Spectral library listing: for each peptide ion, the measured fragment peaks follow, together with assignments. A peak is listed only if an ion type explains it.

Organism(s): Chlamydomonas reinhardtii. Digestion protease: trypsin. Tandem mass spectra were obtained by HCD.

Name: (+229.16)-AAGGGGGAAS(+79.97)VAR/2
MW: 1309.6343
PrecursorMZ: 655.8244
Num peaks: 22
112.086 2 Imm-R-NH3
158.091 5 y1-NH3
175.118 20 y1
229.128 2 y2-NH3
230.169 20 cleaved tag
246.155 4 y2
273.211 8 a1
301.206 11 b1
344.248 3 a2
345.224 2 y3
372.241 6 b2
429.265 2 b3
543.308 1 b5
606.833 100 parent-H3PO4^2
700.393 2 a8
727.377 1 y9-H3PO4
728.386 10 b8
799.425 2 b9
841.425 8 y11-H3PO4
868.444 4 b10-H3PO4
912.463 13 y12-H3PO4
967.515 4 b11-H3PO4
Confidence: confident, 99%

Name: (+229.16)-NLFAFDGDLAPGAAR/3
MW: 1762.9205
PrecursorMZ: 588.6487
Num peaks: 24
112.086 4 Imm-R-NH3
120.080 89 Imm-F
155.080 14 int. PG
158.091 4 y1-NH3
175.118 33 y1
226.117 9 int. APG
230.169 100 cleaved tag
236.136 19 y5^2
263.101 9 int. FD
288.081 6 int. DGD
344.211 21 b1
374.213 9 y4
429.299 6 a2
457.294 31 b2
471.265 69 y5
542.302 23 y6
576.367 5 a3
604.361 46 b3
655.385 16 y7
675.398 52 b4
822.464 8 b5
827.434 8 y9
937.493 7 b6
1109.544 24 b8
Confidence: confident, 99%

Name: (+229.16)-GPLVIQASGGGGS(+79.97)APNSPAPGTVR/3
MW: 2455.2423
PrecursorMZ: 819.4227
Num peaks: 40
112.087 3 Imm-R-NH3
141.101 6 int. AP-CO
158.092 3 y1-NH3
169.096 6 int. AP
175.118 21 y1
184.107 2 int. PN-CO
200.102 2 int. QA
212.102 14 int. PN
230.169 25 cleaved tag
238.117 3 int. SPA-H2O
242.148 11 int. IQ
256.128 3 int. SPA
281.124 3 int. PNS-H2O
287.190 2 b1
299.133 10 int. PNS
383.712 2 y8-H2O^2
469.332 6 a3
497.326 30 b3
512.281 7 y5-NH3
529.307 40 y5
568.400 15 a4
596.394 100 b4
600.345 6 y6
697.396 39 y7
709.478 36 b5
784.428 17 y8
809.543 3 a6
837.537 25 b6
898.468 6 y9
908.573 11 b7
978.502 3 y10-NH3
995.520 37 y10
995.609 7 b8
1034.607 2 b9-H2O
1052.631 3 b9
1066.551 2 y11
1249.627 3 y14-H3PO4
1306.643 3 y15-H3PO4
1363.756 3 b14-H3PO4
1450.695 9 y17-H3PO4
Confidence: confident, 99%

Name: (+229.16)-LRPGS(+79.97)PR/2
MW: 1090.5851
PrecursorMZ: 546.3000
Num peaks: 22
112.087 8 Imm-R-NH3
157.108 4 y1-H2O
158.092 3 y1-NH3
175.118 20 y1
230.169 11 cleaved tag
254.160 4 y2-H2O
255.144 4 y2-NH3
272.171 53 y2
315.258 3 a1
327.217 3 b4^2
341.192 2 y3-H3PO4
343.253 4 b1
361.728 9 b5-H3PO4^2
410.255 3 b6-H3PO4^2
482.328 12 b2-NH3
495.266 10 y5-H3PO4
497.309 100 parent-H3PO4^2
499.353 10 b2
636.401 6 b4-NH3
653.428 3 b4
722.448 26 b5-H3PO4
819.501 2 b6-H3PO4
Confidence: confident, 99%

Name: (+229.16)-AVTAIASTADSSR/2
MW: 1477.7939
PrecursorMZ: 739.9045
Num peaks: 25
112.086 14 Imm-R-NH3
158.091 17 y1-NH3
175.118 68 y1
230.169 100 cleaved tag
245.123 5 y2-NH3
273.211 33 a1
301.206 64 b1
349.182 71 y3
372.280 14 a2
400.274 24 b2
501.323 22 b3
554.350 4 b4-H2O
572.358 43 b4
685.444 42 b5
723.324 6 y7
730.897 16 parent-H2O^2
756.482 21 b6
794.364 17 y8
825.500 5 b7-H2O
843.514 7 b7
907.449 7 y9
978.476 12 y10
1079.524 25 y11
1130.625 14 b10
1178.601 30 y12
Confidence: confident, 99%